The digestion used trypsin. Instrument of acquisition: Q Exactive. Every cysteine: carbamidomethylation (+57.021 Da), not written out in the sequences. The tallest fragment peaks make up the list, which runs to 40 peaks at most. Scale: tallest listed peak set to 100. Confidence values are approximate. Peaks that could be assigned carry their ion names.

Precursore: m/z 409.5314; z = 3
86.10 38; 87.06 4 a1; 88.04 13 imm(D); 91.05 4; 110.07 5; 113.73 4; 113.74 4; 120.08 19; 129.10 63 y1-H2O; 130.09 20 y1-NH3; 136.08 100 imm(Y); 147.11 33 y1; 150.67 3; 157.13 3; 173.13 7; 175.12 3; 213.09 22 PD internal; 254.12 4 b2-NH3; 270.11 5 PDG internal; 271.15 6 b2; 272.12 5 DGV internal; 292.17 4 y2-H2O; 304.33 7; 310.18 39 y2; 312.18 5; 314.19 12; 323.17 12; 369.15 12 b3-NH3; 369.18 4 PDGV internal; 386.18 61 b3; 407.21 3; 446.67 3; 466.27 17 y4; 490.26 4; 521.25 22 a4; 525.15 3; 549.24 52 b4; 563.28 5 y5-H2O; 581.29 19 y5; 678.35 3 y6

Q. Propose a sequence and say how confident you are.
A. {"NRDYPDGVYK": 0.99}